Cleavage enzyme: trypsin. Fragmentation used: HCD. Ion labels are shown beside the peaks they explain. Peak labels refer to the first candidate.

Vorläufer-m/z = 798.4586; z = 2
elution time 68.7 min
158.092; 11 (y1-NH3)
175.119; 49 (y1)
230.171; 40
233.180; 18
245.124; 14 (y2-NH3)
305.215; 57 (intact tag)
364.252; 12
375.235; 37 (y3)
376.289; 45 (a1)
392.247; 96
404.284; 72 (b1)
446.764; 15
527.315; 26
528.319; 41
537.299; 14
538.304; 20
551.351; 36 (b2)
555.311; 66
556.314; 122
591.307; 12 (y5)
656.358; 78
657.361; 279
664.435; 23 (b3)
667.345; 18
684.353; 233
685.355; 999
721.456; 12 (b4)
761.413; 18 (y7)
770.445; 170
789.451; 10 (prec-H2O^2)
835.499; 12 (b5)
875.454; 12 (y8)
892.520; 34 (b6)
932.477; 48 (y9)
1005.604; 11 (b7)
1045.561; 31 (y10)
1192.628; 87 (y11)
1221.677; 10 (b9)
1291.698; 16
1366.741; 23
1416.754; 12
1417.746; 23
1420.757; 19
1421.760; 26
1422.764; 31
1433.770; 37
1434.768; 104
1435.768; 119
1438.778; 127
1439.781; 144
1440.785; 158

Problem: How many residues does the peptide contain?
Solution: Peptide length = 12 residues.

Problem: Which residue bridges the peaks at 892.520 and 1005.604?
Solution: The gap comes to 113.084. The residue that fits is leucine or isoleucine (L/I), residue mass 113.084.

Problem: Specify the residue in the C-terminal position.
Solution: R (arginine).

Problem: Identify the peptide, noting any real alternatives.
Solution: [TMTpro]-VFLGNGISELSR
Estimated probability: 99%
Other candidates: none in contention

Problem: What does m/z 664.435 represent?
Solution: The m/z 664.435 peak is b3, meaning the first 3 residues (VFL), charge 1+.

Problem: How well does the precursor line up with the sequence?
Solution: +1.4 ppm, based on a calculated m/z of 798.4574.

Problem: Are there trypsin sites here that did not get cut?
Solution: No missed cleavages.

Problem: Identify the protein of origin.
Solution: tRNA (cytosine(72)-C(5))-methyltransferase NSUN6 (NSUN6, Q8TEA1), residues 170 to 181.